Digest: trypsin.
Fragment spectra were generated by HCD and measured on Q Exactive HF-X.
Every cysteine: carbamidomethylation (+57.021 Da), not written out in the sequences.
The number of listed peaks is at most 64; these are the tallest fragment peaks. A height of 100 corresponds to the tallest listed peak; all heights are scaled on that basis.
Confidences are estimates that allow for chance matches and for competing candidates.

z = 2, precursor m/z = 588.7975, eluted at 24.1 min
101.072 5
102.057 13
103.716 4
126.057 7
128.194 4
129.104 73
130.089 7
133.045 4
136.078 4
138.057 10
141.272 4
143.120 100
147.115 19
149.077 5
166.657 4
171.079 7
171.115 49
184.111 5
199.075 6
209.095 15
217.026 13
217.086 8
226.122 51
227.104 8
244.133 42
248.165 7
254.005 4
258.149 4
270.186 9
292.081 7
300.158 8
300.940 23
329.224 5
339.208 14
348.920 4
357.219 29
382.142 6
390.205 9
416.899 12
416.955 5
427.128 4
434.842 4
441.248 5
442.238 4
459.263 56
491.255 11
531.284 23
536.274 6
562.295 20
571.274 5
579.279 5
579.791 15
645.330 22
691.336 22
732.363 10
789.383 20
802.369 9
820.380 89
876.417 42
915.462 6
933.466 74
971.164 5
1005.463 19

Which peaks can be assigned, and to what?
820.380: y8; 933.466: y9; 129.104: y1-H2O; 226.122: b2-H2O; 244.133: b2; 357.219: b3; 531.284: y10²⁺; 691.336: y7; 562.295: y6; 147.115: y1; 579.791: precursor-H2O²⁺; 339.208: b3-H2O; 102.057: imm(E); 491.255: y5; 802.369: y8-H2O; 390.205: y4; 227.104: b2-NH3; 130.089: y1-NH3; 915.462: y9-H2O; 329.224: a3; 258.149: y2-H2O

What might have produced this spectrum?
{"DKIEEATGGEK": "99%"}

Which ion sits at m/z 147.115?
m/z 147.115 represents y1, namely the last residue (K), charge 1+.

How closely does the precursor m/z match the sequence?
The calculated m/z equals 588.7908; accordingly, the error equals +11.4 ppm.